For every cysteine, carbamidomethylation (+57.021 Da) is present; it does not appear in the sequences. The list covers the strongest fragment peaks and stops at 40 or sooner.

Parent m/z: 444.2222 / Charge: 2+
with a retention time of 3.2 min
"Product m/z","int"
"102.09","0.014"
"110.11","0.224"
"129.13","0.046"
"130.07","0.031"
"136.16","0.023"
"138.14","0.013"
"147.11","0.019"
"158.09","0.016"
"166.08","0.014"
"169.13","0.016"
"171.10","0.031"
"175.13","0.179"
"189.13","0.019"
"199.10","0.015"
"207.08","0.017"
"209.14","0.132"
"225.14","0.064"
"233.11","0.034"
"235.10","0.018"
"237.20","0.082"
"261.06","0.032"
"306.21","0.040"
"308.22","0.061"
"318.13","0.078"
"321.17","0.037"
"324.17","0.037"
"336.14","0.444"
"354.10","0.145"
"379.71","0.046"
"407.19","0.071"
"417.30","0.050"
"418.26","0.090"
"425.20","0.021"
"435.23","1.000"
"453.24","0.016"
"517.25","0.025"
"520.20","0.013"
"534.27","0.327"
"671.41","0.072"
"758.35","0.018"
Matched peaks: 175.13 y1 +R | 534.27 y4 +VPY | 671.41 y5 +H | 379.71 y6(2+) +S | 354.10 b3 +ESH | 453.24 b4 +V | 321.17 y2-17 | 417.30 y3-18 | 418.26 y3-17 | 517.25 y4-17 | 199.10 b2-18 | 102.09 a1 | 189.13 a2 | 425.20 a4 | 336.14 b3-18 or y5(2+) | 110.11 immonium H | 136.16 immonium Y
Interpretation: ESHVPYR - near certain, 99%
Formula: C39H58N12O12; Monoisotopic mass: 886.4297 Da; Precursor error: +0.1 ppm; Backbone bonds with an ion: 5 of 6

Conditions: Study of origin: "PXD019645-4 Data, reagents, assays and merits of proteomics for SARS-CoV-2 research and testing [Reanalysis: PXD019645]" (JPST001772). Cleavage enzyme: trypsin. Acquisition was done on Orbitrap Fusion Lumos. MS2 resolution: low (0.5 m/z tolerance).